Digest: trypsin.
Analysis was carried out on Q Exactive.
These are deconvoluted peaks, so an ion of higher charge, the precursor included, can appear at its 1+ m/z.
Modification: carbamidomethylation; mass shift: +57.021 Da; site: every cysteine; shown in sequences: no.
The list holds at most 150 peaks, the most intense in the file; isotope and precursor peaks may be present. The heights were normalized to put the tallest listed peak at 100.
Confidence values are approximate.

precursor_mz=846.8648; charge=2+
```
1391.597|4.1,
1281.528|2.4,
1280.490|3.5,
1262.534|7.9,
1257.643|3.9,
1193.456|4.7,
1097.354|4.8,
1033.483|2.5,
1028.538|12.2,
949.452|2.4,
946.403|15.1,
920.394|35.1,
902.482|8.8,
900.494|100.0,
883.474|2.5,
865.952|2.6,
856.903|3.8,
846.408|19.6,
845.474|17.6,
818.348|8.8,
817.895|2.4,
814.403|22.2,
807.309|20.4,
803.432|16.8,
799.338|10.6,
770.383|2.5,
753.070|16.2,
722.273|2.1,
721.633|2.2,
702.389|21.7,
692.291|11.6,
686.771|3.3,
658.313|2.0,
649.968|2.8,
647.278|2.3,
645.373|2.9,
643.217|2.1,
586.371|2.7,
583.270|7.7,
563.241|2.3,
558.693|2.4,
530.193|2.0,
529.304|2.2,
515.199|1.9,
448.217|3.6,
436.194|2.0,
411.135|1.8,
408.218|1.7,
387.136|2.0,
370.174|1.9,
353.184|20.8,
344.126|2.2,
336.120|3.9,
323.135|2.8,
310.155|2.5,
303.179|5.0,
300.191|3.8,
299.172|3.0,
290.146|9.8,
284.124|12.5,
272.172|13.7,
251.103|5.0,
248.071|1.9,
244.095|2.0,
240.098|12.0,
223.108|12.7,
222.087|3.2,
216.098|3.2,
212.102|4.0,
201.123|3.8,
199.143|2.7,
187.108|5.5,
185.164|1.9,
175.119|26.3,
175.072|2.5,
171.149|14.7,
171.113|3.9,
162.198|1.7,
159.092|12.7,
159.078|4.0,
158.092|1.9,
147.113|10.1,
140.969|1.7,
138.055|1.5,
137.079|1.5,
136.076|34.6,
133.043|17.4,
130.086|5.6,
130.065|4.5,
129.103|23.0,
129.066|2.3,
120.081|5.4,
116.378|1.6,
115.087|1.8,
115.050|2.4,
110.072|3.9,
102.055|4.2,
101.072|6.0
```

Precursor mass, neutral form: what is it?
1691.715 Da, calculated as (m/z − 1.00728) × 2.

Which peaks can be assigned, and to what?
175.119,y(1)+
448.217,y(4)+
563.241,y(5)+
692.291,y(6)+
807.309,y(7)+
920.394,y(8)+
1033.483,y(9)+
1262.534,y(11)+
1391.597,y(12)+
158.092,y(1)-NH3+
284.124,b(3)-H2O+
643.217,b(6)-NH3+
175.072,a(2)+
102.055,imm(E)

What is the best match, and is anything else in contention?
DSVEDNLLDEDGSER
Certainty: confident, 99%